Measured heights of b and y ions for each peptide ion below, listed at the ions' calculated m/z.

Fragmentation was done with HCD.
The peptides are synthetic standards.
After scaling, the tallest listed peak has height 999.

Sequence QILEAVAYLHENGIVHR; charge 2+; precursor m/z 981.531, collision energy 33
175.119 516 y1
242.150 461 b2
312.178 85 y2
355.234 189 b3
411.246 137 y3
484.277 184 b4
555.314 111 b5
581.352 117 y5
695.395 190 y6
804.418 88 y14++
824.437 340 y7
961.496 639 y8
1001.567 98 b9
1074.580 458 y9
1237.644 515 y10
1308.681 999 y11
1407.749 308 y12
1478.786 309 y13
1607.829 192 y14
1720.913 114 y15

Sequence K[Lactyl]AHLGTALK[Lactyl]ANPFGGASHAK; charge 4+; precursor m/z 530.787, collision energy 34
147.113 50 y1
218.150 45 y2
257.143 6 y5++
272.160 110 b2
285.653 22 y6++
290.166 19 b5++
291.152 5 y9+++
314.164 36 y7++
340.690 24 b6++
355.209 95 y3
355.541 24 b9+++
376.208 50 b7++
387.698 9 y8++
409.219 151 b3
432.751 33 b8++
436.225 370 y9++
442.241 80 y4
457.246 6 y13+++
493.246 25 y10++
513.278 47 y5
522.303 36 b4
532.809 180 b9++
568.327 79 b10++
570.299 138 y6
571.309 28 y17+++
579.325 78 b5
625.349 26 b11++
627.321 999 y7
628.823 29 y12++
673.875 11 b12++
680.373 127 b6
685.365 13 y13++
751.410 418 b7
774.389 293 y8
804.431 9 b15++
856.460 13 y17++
864.494 378 b8
871.442 434 y9
985.485 69 y10
1056.522 54 y11
1064.610 66 b9
1135.647 46 b10
1249.690 17 b11

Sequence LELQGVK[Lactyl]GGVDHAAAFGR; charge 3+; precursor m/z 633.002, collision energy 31
175.119 116 y1
190.108 4 y3++
232.140 129 y2
243.134 999 b2
356.218 119 b3
365.193 63 y7++
379.209 85 y3
422.707 38 y8++
449.256 19 b8++
450.246 98 y4
472.241 32 y9++
484.277 31 b4
500.752 54 y10++
521.283 167 y5
529.262 342 y11++
592.320 208 y6
629.320 531 y12++
640.366 10 b6
678.855 114 y13++
707.365 624 y14++
724.381 3 b14++
729.379 155 y7
771.395 42 y15++
827.937 128 y16++
840.483 2 b7
844.406 97 y8
892.458 21 y17++
897.504 71 b8
943.474 18 y9
954.525 2 b9
1000.496 72 y10
1057.517 288 y11
1257.633 103 y12
1413.723 48 y14

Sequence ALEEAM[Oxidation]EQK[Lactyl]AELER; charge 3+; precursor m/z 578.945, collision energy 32
175.119 417 y1
185.128 704 b2
209.126 11 y3++
304.162 129 y2
309.166 13 y5++
314.171 119 b3
409.224 95 y6++
417.246 449 y3
443.214 58 b4
473.254 60 y7++
546.288 598 y4
559.755 17 b9++
595.274 66 b10++
611.293 8 y9++
617.325 999 y5
646.811 57 y10++
775.854 15 y12++
790.329 47 b7
817.441 582 y6
832.396 4 y13++
918.387 34 b8
945.500 145 y7
1074.543 181 y8
1221.578 18 y9
1292.615 37 y10
1318.583 7 b11

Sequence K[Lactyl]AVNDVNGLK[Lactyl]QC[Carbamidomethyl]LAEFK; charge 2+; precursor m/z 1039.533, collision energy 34
147.113 235 y1
272.160 854 b2
294.181 489 y2
371.229 999 b3
423.224 186 y3
485.272 221 b4
494.261 405 y4
600.299 355 b5
607.345 233 y5
699.367 108 b6
1265.656 120 y10

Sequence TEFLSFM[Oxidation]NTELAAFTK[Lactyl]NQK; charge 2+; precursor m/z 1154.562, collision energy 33
147.113 562 y1
231.098 999 b2
275.171 136 y2
378.166 682 b3
389.214 559 y3
589.330 343 y4
690.378 540 y5
837.446 403 y6
908.484 579 y7
979.521 670 y8
1092.605 171 y9
1221.647 191 y10
1436.738 236 y12

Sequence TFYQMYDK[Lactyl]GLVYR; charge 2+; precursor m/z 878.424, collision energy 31
175.119 936 y1
249.123 991 b2
338.182 347 y2
412.187 377 b3
437.251 292 y3
540.245 91 b4
550.335 77 y4
607.356 534 y5
660.302 30 b10++
671.286 51 b5
754.366 8 y11++
807.472 667 y6
922.499 532 y7
1085.563 806 y8
1216.603 999 y9
1344.662 358 y10
1507.725 212 y11
1581.729 11 b12
1654.793 13 y12

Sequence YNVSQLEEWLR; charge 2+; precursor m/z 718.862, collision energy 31
175.119 164 y1
278.114 999 b2
288.203 61 y2
377.182 187 b3
464.214 31 b4
474.282 90 y3
487.259 2 y7++
580.309 1 y9++
592.273 3 b5
603.325 130 y4
705.357 8 b6
732.367 245 y5
845.452 229 y6
973.510 171 y7
1060.542 765 y8
1159.611 304 y9
1273.654 40 y10

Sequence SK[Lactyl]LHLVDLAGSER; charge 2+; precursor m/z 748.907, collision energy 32
175.119 326 y1
288.155 773 b2
304.162 23 y2
391.194 60 y3
401.239 353 b3
433.243 22 b7++
448.215 183 y4
480.261 23 y9++
519.252 235 y5
525.303 22 b9++
538.298 557 b4
548.791 603 y10++
553.814 15 b10++
605.333 262 y11++
632.336 497 y6
651.382 417 b5
705.391 106 y12++
747.363 576 y7
750.451 127 b6
846.432 999 y8
865.478 245 b7
959.516 963 y9
978.562 46 b8
1049.599 23 b9
1096.575 514 y10
1106.620 6 b10
1193.652 25 b11
1209.659 227 y11
1322.695 9 b12

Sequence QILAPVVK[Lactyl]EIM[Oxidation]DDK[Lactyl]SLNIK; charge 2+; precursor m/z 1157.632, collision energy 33
147.113 196 y1
242.150 999 b2
260.197 235 y2
355.234 891 b3
374.240 219 y3
426.271 316 b4
487.324 282 y4
574.356 195 y5
774.472 431 y6
889.499 281 y7
945.000 200 y15++
1004.526 287 y8
1151.561 340 y9
1393.688 574 y11
1593.804 390 y12
1888.994 463 y15

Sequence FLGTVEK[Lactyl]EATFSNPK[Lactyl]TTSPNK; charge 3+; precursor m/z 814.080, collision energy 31
147.113 999 y1
261.156 311 y2
261.160 311 b2
318.181 70 b3
324.172 90 y6++
358.208 630 y3
419.229 326 b4
424.230 114 y7++
424.232 114 b7++
445.241 270 y4
472.756 779 y8++
518.297 38 b5
524.271 99 b9++
529.777 13 y9++
546.288 623 y5
574.795 39 b10++
647.336 323 y6
647.340 323 b6
648.330 276 b11++
691.846 51 b12++
697.352 84 y12++
748.867 28 b13++
847.452 244 y7
847.456 244 b7
944.505 839 y8
976.499 107 b8
1047.536 17 b9
1058.548 110 y9
1090.540 10 y19++
1090.542 10 b19++
1145.580 130 y10
1292.648 34 y11
1295.652 77 b11
1382.684 14 b12
1393.696 58 y12
1496.727 32 b13

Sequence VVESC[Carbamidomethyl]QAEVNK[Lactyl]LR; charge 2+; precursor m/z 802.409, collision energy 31
175.119 713 y1
199.144 999 b2
288.203 196 y2
328.187 201 b3
415.219 45 b4
488.319 192 y3
515.288 47 y8++
575.249 55 b5
595.303 13 y9++
602.362 531 y4
658.811 13 b11++
701.430 442 y5
703.308 6 b6
830.473 641 y6
901.510 769 y7
1002.456 9 b9
1029.569 436 y8
1316.615 64 b11